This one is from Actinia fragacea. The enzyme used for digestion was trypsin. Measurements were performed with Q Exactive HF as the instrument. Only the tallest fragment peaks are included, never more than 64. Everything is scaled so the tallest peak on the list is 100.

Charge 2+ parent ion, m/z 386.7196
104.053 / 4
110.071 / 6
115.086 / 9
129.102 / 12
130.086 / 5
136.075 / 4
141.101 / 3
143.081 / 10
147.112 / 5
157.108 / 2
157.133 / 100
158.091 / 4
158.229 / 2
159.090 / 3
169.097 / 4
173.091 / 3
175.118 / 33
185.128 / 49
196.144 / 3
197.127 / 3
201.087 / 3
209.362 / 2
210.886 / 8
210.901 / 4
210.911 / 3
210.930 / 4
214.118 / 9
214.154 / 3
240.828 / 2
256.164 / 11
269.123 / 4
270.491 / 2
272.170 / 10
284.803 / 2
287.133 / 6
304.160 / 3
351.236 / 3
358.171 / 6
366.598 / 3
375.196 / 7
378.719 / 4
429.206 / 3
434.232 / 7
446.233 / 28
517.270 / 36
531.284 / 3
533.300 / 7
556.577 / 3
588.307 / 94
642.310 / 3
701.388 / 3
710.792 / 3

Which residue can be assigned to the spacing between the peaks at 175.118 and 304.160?
A residue mass of 129.043, that of glutamate (E), matches the observed gap of 129.042.

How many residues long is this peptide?
Residue count: 8.

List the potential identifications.
ALAAAAER
Certainty: secure
Runners-up: none

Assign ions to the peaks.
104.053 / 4 unknown
110.071 / 6 unknown
115.086 / 9 AA-CO internal
129.102 / 12 unknown
130.086 / 5 unknown
136.075 / 4 unknown
141.101 / 3 unknown
143.081 / 10 AA internal
147.112 / 5 unknown
157.108 / 2 y1-H2O
157.133 / 100 a2
158.091 / 4 y1-NH3
158.229 / 2 unknown
159.090 / 3 unknown
169.097 / 4 unknown
173.091 / 3 AE-CO internal
175.118 / 33 y1
185.128 / 49 b2
196.144 / 3 unknown
197.127 / 3 unknown
201.087 / 3 AE internal
209.362 / 2 unknown
210.886 / 8 unknown
210.901 / 4 unknown
210.911 / 3 unknown
210.930 / 4 unknown
214.118 / 9 AAA internal
214.154 / 3 unknown
240.828 / 2 unknown
256.164 / 11 b3
269.123 / 4 unknown
270.491 / 2 unknown
272.170 / 10 unknown
284.803 / 2 unknown
287.133 / 6 y2-NH3
304.160 / 3 y2
351.236 / 3 unknown
358.171 / 6 y3-NH3
366.598 / 3 unknown
375.196 / 7 y3
378.719 / 4 unknown
429.206 / 3 y4-NH3
434.232 / 7 unknown
446.233 / 28 y4
517.270 / 36 y5
531.284 / 3 unknown
533.300 / 7 unknown
556.577 / 3 unknown
588.307 / 94 y6
642.310 / 3 unknown
701.388 / 3 y7
710.792 / 3 unknown

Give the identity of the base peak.
At m/z 157.133: a2, corresponding to the first 2 residues (AL), charge 1+, minus CO.

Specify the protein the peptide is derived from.
2,3-bisphosphoglycerate-independent phosphoglycerate mutase (LOC116302246, A0A6P8IKM3, Actinia tenebrosa), residues 100 to 107.

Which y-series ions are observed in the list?
y1, y2, y3, y4, y5, y6 and y7.

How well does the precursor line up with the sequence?
The calculated m/z is 386.7192, so the error is +1.0 ppm.